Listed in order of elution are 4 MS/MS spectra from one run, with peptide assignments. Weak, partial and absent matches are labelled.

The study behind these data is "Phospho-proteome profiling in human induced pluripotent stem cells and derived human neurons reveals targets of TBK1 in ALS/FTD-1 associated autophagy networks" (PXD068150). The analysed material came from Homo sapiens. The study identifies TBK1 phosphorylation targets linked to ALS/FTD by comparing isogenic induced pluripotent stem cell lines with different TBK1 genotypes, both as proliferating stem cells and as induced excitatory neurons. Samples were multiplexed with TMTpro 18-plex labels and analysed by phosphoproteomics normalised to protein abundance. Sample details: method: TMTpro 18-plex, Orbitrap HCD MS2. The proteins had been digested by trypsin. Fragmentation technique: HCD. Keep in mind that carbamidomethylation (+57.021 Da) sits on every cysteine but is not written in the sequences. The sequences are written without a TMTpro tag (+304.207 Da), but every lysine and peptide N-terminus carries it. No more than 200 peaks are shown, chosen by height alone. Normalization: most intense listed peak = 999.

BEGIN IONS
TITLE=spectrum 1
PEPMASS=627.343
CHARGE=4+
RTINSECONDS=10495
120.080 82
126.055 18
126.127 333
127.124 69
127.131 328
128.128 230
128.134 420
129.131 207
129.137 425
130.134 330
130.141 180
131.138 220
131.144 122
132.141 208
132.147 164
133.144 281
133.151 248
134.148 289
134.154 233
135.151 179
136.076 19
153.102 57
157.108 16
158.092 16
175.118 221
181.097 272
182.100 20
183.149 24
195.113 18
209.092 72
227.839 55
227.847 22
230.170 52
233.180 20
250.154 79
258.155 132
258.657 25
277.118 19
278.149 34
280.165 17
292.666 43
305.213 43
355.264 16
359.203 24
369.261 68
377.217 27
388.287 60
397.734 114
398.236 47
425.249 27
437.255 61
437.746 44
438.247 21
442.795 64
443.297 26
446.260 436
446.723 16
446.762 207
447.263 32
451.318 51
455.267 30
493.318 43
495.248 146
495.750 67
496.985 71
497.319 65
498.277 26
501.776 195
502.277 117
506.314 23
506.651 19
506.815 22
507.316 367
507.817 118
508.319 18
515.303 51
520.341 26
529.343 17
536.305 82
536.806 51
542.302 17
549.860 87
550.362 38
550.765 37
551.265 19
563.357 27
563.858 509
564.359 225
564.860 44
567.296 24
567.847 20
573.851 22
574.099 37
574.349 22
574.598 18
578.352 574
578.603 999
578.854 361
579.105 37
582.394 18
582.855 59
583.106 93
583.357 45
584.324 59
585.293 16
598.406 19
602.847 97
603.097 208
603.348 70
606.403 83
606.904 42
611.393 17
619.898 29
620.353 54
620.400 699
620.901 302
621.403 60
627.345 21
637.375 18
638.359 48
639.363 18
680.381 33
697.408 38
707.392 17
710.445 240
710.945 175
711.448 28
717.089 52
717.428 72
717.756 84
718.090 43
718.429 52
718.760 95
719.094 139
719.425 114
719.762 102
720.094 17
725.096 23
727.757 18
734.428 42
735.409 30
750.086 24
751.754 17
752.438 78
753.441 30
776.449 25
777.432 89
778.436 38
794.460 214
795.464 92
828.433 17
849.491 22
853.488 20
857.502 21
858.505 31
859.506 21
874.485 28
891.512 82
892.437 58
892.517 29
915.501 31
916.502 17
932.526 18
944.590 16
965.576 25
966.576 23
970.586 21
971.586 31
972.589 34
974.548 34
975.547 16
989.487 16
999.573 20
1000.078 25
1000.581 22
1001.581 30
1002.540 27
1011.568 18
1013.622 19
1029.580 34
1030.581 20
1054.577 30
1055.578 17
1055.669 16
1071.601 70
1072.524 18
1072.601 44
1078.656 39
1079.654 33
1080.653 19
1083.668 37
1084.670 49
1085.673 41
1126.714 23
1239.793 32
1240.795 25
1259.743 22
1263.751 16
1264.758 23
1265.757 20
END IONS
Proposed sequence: KFELLPT(ph)PPLS(ph)PSRR (firm, 99%)
Monoisotopic mass: 2505.3407 Da; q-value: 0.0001
Assigned peaks:
120.080  immonium F
126.127  reporter ion
127.124  reporter ion
127.131  reporter ion
128.128  reporter ion
128.134  reporter ion
129.131  reporter ion
129.137  reporter ion
130.134  reporter ion
130.141  reporter ion
131.138  reporter ion
131.144  reporter ion
132.141  reporter ion
132.147  reporter ion
133.144  reporter ion
133.151  reporter ion
134.148  reporter ion
134.154  reporter ion
135.151  reporter ion
157.108  y1-H2O
158.092  y1-NH3
175.118  y1
195.113  int(PP)
258.155  y4^2+
258.657  y4^2+ M+1
277.118  int(FE)
292.666  y5-H3PO4^2+
305.213  intact tag
369.261  b1^2+
397.734  y7-H3PO4^2+
398.236  y7-H3PO4^2+ M+1
442.795  b2^2+
443.297  b2^2+ M+1
446.260  y8-H3PO4^2+
446.723  y7^2+
446.762  y8-H3PO4^2+ M+1
447.263  y8-H3PO4^2+ M+2
495.248  y8^2+
495.750  y8^2+ M+1
498.277  y4-NH3
507.316  b3^2+
507.817  b3^2+ M+1
508.319  b3^2+ M+2
515.303  y4
563.858  b4^2+
564.359  b4^2+ M+1
564.860  b4^2+ M+2
584.324  y5-H3PO4
585.293  y10-H3PO4^2+
602.847  parent-H3PO4^4+
603.097  parent-H3PO4^4+ M+1
603.348  parent-H3PO4^4+ M+2
611.393  b5-H2O^2+
620.400  b5^2+
620.901  b5^2+ M+1
621.403  b5^2+ M+2
627.345  parent^4+
697.408  y6-H3PO4
710.445  b7-H3PO4^2+
710.945  b7-H3PO4^2+ M+1
711.448  b7-H3PO4^2+ M+2
794.460  y7-H3PO4
795.464  y7-H3PO4 M+1
891.512  y8-H3PO4
892.437  y7
892.517  y8-H3PO4 M+1
989.487  y8
1013.622  b3
1072.524  y9-H3PO4
1126.714  b4
1239.793  b5
1240.795  b5 M+1

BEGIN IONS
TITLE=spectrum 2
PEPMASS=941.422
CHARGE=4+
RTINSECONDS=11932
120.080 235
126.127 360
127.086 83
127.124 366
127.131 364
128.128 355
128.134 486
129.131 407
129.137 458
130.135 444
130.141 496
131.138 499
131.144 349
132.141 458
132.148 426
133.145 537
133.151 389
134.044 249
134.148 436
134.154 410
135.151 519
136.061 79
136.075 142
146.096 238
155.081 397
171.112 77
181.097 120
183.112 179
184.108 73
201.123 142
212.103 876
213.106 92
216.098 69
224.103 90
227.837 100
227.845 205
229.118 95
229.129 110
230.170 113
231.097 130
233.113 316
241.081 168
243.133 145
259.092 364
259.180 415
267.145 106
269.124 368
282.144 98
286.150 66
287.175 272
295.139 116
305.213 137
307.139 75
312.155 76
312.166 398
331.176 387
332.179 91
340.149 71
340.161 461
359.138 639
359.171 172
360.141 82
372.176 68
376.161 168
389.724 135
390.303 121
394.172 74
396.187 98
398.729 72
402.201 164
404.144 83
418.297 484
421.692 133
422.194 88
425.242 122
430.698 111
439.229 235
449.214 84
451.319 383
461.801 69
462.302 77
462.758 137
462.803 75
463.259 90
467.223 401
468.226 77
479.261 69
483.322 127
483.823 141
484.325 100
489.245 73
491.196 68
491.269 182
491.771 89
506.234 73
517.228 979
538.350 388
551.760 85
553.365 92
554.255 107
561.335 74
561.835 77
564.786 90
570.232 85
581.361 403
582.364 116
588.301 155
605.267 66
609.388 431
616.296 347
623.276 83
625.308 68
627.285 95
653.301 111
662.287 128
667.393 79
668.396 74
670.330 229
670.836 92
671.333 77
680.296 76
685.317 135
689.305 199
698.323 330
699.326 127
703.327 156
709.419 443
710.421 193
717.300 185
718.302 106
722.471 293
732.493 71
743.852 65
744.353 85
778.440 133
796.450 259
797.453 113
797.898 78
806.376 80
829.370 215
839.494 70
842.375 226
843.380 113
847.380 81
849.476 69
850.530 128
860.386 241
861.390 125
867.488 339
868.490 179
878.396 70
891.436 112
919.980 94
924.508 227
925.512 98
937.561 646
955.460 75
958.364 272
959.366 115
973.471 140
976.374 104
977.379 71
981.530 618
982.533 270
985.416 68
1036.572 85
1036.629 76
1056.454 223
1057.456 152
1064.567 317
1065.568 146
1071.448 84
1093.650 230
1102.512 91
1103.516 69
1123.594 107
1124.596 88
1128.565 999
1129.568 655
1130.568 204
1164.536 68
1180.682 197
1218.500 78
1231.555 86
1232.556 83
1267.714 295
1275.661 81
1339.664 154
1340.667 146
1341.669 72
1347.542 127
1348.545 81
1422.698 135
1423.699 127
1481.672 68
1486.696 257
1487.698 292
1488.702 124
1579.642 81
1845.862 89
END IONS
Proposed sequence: LYQSAGGM(ox)PGGM(ox)PGGFPGGGAPPS(ph)GGASSGPTIEEVD (speculative, 35%) or LYQSAGGM(ox)PGGM(ox)PGGFPGGGAPPSGGAS(ph)SGPTIEEVD (speculative, 25%) or LYQSAGGM(ox)PGGM(ox)PGGFPGGGAPPSGGASS(ph)GPTIEEVD (speculative, 20%) or LYQSAGGM(ox)PGGM(ox)PGGFPGGGAPPSGGASSGPT(ph)IEEVD (speculative, 10%)
Too few site-determining ions to place the modification firmly.
Assigned peaks for the first candidate:
120.080  immonium F
126.127  reporter ion
127.124  reporter ion
127.131  reporter ion
128.128  reporter ion
128.134  reporter ion
129.131  reporter ion
129.137  reporter ion
130.135  reporter ion
130.141  reporter ion
131.138  reporter ion
131.144  reporter ion
132.141  reporter ion
132.148  reporter ion
133.145  reporter ion
133.151  reporter ion
134.148  reporter ion
134.154  reporter ion
135.151  reporter ion
136.075  immonium Y
212.103  int(PGG)
213.106  int(PGG) M+1
216.098  int(SAG)
233.113  y2
269.124  int(PGGG)
305.213  intact tag
340.161  int(PGGGA)
359.138  int(GGM(ox)P)
359.171  int(PGGF)
360.141  int(GGM(ox)P) M+1
372.176  int(IEE)
390.303  a1
418.297  b1
491.196  y4
553.365  a2
581.361  b2
582.364  b2 M+1
709.419  b3
710.421  b3 M+1
778.440  b4-H2O
796.450  b4
797.453  b4 M+1
839.494  a5
849.476  b5-H2O
867.488  b5
868.490  b5 M+1
924.508  b6
925.512  b6 M+1
981.530  b7
982.533  b7 M+1
1064.567  b8-CH4SO
1065.568  b8-CH4SO M+1
1128.565  b8
1129.568  b8 M+1
1130.568  b8 M+2
1275.661  b11-CH4SO
1339.664  b11
1340.667  b11 M+1
1341.669  b11 M+2
1422.698  b12-CH4SO
1423.699  b12-CH4SO M+1
1481.672  y16-H3PO4
1486.696  b12
1487.698  b12 M+1
1488.702  b12 M+2
1579.642  y16

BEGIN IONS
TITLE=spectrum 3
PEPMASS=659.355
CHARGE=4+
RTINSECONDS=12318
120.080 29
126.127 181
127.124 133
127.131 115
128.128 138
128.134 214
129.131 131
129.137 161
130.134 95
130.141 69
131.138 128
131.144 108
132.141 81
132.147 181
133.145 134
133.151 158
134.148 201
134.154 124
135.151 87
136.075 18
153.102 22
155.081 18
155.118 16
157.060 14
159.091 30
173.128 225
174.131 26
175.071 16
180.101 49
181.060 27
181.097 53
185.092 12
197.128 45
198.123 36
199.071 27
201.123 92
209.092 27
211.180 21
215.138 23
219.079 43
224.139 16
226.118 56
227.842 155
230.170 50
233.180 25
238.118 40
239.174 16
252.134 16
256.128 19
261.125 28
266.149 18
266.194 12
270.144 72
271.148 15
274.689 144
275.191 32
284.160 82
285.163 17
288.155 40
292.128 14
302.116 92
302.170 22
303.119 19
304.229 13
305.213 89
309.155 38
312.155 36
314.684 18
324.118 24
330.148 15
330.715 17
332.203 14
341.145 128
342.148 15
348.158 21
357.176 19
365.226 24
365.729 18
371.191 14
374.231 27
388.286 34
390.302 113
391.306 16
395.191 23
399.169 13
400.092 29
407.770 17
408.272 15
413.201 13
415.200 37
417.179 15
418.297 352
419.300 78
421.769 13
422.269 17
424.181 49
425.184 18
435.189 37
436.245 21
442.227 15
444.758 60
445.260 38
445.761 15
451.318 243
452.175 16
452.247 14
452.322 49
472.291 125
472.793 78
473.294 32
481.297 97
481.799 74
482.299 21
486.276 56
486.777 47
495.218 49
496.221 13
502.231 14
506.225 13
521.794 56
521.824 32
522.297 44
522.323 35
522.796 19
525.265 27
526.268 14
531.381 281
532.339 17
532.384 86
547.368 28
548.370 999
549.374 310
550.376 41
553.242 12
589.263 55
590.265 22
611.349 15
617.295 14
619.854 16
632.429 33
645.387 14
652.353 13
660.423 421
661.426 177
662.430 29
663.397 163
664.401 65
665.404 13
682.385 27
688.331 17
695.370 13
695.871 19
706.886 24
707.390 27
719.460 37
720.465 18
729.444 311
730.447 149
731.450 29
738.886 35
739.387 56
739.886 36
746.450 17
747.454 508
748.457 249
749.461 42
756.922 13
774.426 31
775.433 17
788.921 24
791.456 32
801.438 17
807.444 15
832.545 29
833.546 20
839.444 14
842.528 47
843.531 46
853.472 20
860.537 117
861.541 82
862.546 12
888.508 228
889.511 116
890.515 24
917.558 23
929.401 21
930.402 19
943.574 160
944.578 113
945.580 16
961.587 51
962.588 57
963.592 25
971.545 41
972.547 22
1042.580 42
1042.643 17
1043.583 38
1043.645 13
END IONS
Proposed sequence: ILESITVSSLM(ox)AT(ph)PQDPK (firm, 99%)
Monoisotopic mass: 2633.3884 Da
Assigned peaks:
126.127  reporter ion
127.124  reporter ion
127.131  reporter ion
128.128  reporter ion
128.134  reporter ion
129.131  reporter ion
129.137  reporter ion
130.134  reporter ion
130.141  reporter ion
131.138  reporter ion
131.144  reporter ion
132.141  reporter ion
132.147  reporter ion
133.145  reporter ion
133.151  reporter ion
134.148  reporter ion
134.154  reporter ion
135.151  reporter ion
157.060  int(SS-H2O)
173.128  int(SI-CO)
174.131  int(SI-CO) M+1
175.071  int(SS)
197.128  int(IT-H2O)
198.123  int(PQ-CO)
201.123  int(SI)
215.138  int(IT)
219.079  int(M(ox)A)
226.118  int(PQ)
261.125  int(LM(ox))
270.144  int(TVS-H2O)
271.148  int(TVS-H2O) M+1
274.689  y2^2+
275.191  y2^2+ M+1
284.160  int(SIT-H2O)
285.163  int(SIT-H2O) M+1
288.155  int(TVS)
302.170  int(SIT)
305.213  intact tag
330.148  int(SLM(ox)-H2O)
332.203  y3^2+
341.145  int(PQD)
342.148  int(PQD) M+1
348.158  int(SLM(ox))
390.302  a1
391.306  a1 M+1
400.092  int(M(ox)AT(ph))
418.297  b1
419.300  b1 M+1
435.189  int(SSLM(ox))
436.245  y5-NH3^2+
444.758  y5^2+
445.260  y5^2+ M+1
445.761  y5^2+ M+2
451.318  y1
452.322  y1 M+1
486.276  y6-H3PO4^2+
486.777  y6-H3PO4^2+ M+1
521.794  y7-H3PO4^2+
522.297  y7-H3PO4^2+ M+1
522.796  y7-H3PO4^2+ M+2
531.381  b2
532.384  b2 M+1
548.370  y2
549.374  y2 M+1
550.376  y2 M+2
632.429  a3
645.387  y3-H2O
663.397  y3
664.401  y3 M+1
665.404  y3 M+2
695.370  y10-H3PO4^2+
695.871  y10-H3PO4^2+ M+1
719.460  a4
720.465  a4 M+1
729.444  b4-H2O
730.447  b4-H2O M+1
731.450  b4-H2O M+2
738.886  y11-H3PO4^2+
739.387  y11-H3PO4^2+ M+1
739.886  y11-H3PO4^2+ M+2
747.454  b4
748.457  b4 M+1
749.461  b4 M+2
774.426  y4-NH3
775.433  y4-NH3 M+1
791.456  y4
832.545  a5
833.546  a5 M+1
842.528  b5-H2O
843.531  b5-H2O M+1
860.537  b5
861.541  b5 M+1
862.546  b5 M+2
888.508  y5
889.511  y5 M+1
890.515  y5 M+2
943.574  b6-H2O
944.578  b6-H2O M+1
945.580  b6-H2O M+2
961.587  b6
962.588  b6 M+1
963.592  b6 M+2
971.545  y6-H3PO4
972.547  y6-H3PO4 M+1
1042.580  y7-H3PO4
1042.643  b7-H2O
1043.583  y7-H3PO4 M+1
1043.645  b7-H2O M+1

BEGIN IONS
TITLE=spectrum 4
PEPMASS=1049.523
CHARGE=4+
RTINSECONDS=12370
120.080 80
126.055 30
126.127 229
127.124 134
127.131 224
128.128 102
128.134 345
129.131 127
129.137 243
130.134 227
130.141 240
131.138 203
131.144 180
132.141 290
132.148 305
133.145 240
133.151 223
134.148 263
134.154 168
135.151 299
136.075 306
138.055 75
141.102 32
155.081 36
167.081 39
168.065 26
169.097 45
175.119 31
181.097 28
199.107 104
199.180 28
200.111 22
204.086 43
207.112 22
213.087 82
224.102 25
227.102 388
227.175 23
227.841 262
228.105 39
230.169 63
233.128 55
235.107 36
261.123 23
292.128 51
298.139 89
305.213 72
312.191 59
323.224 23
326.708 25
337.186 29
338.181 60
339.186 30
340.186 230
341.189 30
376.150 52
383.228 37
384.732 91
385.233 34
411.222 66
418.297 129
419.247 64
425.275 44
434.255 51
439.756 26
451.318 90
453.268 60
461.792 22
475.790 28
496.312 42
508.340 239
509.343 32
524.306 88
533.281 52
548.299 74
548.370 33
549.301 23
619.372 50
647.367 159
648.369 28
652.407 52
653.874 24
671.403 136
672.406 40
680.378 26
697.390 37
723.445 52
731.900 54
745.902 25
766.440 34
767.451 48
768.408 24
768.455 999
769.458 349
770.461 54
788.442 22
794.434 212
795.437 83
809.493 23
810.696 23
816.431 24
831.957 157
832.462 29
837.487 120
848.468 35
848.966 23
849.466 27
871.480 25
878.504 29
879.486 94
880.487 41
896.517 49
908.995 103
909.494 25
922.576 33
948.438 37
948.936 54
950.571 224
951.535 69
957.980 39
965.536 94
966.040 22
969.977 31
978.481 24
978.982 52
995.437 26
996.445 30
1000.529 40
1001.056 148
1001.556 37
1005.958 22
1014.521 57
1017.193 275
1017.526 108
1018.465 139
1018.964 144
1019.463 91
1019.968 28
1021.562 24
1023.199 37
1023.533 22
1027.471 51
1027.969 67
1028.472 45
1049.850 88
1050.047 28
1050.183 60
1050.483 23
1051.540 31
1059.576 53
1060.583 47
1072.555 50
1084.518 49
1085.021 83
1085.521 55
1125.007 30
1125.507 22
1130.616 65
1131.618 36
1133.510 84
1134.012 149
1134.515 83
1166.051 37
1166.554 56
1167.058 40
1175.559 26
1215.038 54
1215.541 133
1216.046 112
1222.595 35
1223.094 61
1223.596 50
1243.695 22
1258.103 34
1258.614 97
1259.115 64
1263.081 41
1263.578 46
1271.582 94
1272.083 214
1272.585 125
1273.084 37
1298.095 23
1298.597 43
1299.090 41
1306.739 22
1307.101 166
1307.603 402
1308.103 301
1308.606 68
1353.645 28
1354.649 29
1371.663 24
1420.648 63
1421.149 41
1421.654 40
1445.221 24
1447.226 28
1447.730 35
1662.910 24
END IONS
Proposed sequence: ENVFPGT(ph)TTRTFCGTPDYIAPEIIAYQPYGK (speculative, 30%) or ENVFPGTT(ph)TRTFCGTPDYIAPEIIAYQPYGK (speculative, 20%) or ENVFPGTTTRT(ph)FCGTPDYIAPEIIAYQPYGK (speculative, 20%) or ENVFPGTTTRTFCGT(ph)PDYIAPEIIAYQPYGK (speculative, 20%) or something unlisted (speculative, 10%)
Too few site-determining ions to place the modification firmly.
Assigned peaks for the first candidate:
120.080  immonium F
126.127  reporter ion
127.124  reporter ion
127.131  reporter ion
128.128  reporter ion
128.134  reporter ion
129.131  reporter ion
129.137  reporter ion
130.134  reporter ion
130.141  reporter ion
131.138  reporter ion
131.144  reporter ion
132.141  reporter ion
132.148  reporter ion
133.145  reporter ion
133.151  reporter ion
134.148  reporter ion
134.154  reporter ion
135.151  reporter ion
136.075  immonium Y
141.102  int(AP-CO)
155.081  int(PG)
169.097  int(AP)
181.097  int(TP-H2O)
199.107  int(TP)
199.180  int(II-CO)
200.111  int(TP) M+1
207.112  int(AY-CO)
213.087  int(PD)
227.102  int(PE)
227.175  int(II)
228.105  int(PE) M+1
233.128  int(PY-CO)
235.107  int(AY)
261.123  int(PY)
292.128  int(YQ)
298.139  int(APE)
305.213  intact tag
340.186  int(PEI)
341.189  int(PEI) M+1
376.150  int(PDY)
384.732  y4^2+
385.233  y4^2+ M+1
411.222  int(IAPE)
434.255  b1
451.318  y1
453.268  int(PEII)
508.340  y2
509.343  y2 M+1
524.306  int(PEIIA)
548.299  b2
549.301  b2 M+1
619.372  a3
647.367  b3
648.369  b3 M+1
671.403  y3
672.406  y3 M+1
745.902  b11-H3PO4^2+
766.440  a4
768.455  y4
769.458  y4 M+1
770.461  y4 M+2
794.434  b4
795.437  b4 M+1
879.486  y5-NH3
880.487  y5-NH3 M+1
896.517  y5
948.438  b13^2+
948.936  b13^2+ M+1
965.536  y14^2+
966.040  y14^2+ M+1
978.481  b15-H3PO4^2+
978.982  b15-H3PO4^2+ M+1
1018.465  b15-H2O^2+
1018.964  b15-H2O^2+ M+1
1019.463  b15-H2O^2+ M+2
1019.968  b15-H2O^2+ M+3
1027.471  b15^2+
1027.969  b15^2+ M+1
1028.472  b15^2+ M+2
1059.576  y6
1060.583  y6 M+1
1084.518  b17-H3PO4^2+
1085.021  b17-H3PO4^2+ M+1
1085.521  b17-H3PO4^2+ M+2
1130.616  y7
1131.618  y7 M+1
1133.510  b17^2+
1134.012  b17^2+ M+1
1134.515  b17^2+ M+2
1166.051  b18-H3PO4^2+
1166.554  b18-H3PO4^2+ M+1
1167.058  b18-H3PO4^2+ M+2
1215.038  b18^2+
1215.541  b18^2+ M+1
1216.046  b18^2+ M+2
1222.595  b19-H3PO4^2+
1223.094  b19-H3PO4^2+ M+1
1223.596  b19-H3PO4^2+ M+2
1243.695  y8
1258.103  b20-H3PO4^2+
1258.614  b20-H3PO4^2+ M+1
1259.115  b20-H3PO4^2+ M+2
1271.582  b19^2+
1272.083  b19^2+ M+1
1272.585  b19^2+ M+2
1273.084  b19^2+ M+3
1298.095  b20-H2O^2+
1298.597  b20-NH3^2+
1299.090  b20-NH3^2+ M+1
1307.101  b20^2+
1307.603  b20^2+ M+1
1308.103  b20^2+ M+2
1308.606  b20^2+ M+3